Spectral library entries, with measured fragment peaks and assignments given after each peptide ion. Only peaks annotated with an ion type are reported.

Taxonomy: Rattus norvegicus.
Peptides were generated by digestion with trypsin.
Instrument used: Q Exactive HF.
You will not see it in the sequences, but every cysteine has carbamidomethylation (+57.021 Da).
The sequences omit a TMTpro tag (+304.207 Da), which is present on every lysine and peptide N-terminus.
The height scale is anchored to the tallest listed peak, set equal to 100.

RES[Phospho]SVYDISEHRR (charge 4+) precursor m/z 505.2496
797.436 / 100 y6
1123.568 / 77 b7-H3PO4
175.119 / 51 y1
234.643 / 38 y3(2+)
667.326 / 36 y5-NH3
136.076 / 33 imm Y
1075.527 / 32 y8
659.379 / 26 b3-H3PO4
1330.648 / 19 y11-H3PO4
110.071 / 19 imm H
684.352 / 18 y5
1221.545 / 15 b7
1261.628 / 15 y10
895.437 / 14 y7-NH3
2017.972 / 13 precursor
451.252 / 11 y3-NH3
912.463 / 10 y7
226.129 / 10 y3-NH3(2+)
112.087 / 9 imm R-NH3
1058.501 / 9 y8-NH3
1459.688 / 9 y12-H3PO4
1452.726 / 8 b10-H3PO4
P(correct): 90%
Other contenders: RESS[Phospho]VYDISEHRR: 5%

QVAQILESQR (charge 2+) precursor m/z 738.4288
1475.846 / 100 precursor
731.438 / 9 b4
1043.586 / 8 y9
433.273 / 7 b1
944.517 / 7 y8
390.210 / 6 y3
175.119 / 6 y1
844.522 / 6 b5
305.215 / 5 cleaved tag
532.342 / 4 b2
603.379 / 3 b3
1086.649 / 3 b7
957.606 / 3 b6
873.479 / 3 y7
729.919 / 2 precursor-NH3(2+)
745.421 / 2 y6
P(correct): 99%